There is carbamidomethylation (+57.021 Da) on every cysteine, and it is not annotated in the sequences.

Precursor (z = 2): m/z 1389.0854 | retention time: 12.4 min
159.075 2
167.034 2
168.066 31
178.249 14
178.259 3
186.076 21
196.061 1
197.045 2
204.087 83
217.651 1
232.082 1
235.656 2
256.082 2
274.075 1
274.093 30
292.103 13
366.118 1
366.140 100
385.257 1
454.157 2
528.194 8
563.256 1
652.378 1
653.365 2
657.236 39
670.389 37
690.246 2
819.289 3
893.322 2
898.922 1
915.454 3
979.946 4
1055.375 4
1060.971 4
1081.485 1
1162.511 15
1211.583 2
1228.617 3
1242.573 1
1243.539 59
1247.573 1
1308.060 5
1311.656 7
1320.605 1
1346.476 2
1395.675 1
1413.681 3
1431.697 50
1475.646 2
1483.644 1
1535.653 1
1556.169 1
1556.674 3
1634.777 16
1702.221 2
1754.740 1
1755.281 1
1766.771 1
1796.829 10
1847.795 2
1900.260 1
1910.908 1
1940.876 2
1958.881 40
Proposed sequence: EN(+1548.54)ISDPTSPLR (90%)
Modified residues: an N-glycan of composition HexNAc3Hex4NeuAc1 on N2; Formula: C110H181N19O63; Error: +0.7 ppm; Intensity explained: 74%; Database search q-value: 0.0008; Protein match: Immunoglobulin J chain (JCHAIN, P01591); Taxon: Homo sapiens; Measured neutral mass: 2776.156 Da; Order taken from the database: E1-D5, P6-S8, P9-R11
Peak labels:
| m/z | ion |
|---|---|
| 168.066 | HexNAc-2H2O |
| 186.076 | HexNAc-H2O |
| 204.087 | HexNAc |
| 274.093 | NeuAc-H2O |
| 292.103 | NeuAc |
| 366.140 | HexHexNAc |
| 385.257 | y3 |
| 528.194 | Hex2HexNAc |
| 652.378 | y6-H2O |
| 653.365 | y6-NH3 |
| 657.236 | HexHexNAcNeuAc |
| 670.389 | y6 |
| 898.922 | Y3^2 |
| 979.946 | Y4^2 |
| 1060.971 | Y5^2 |
| 1228.617 | Y0 |
| 1431.697 | Y1 |
| 1634.777 | Y2 |
| 1796.829 | Y3 |
| 1958.881 | Y4 |

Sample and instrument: The material is from Homo sapiens. The protein sample was treated with trypsin for digestion. Instrument: Orbitrap Fusion Lumos (fragmentation by HCD).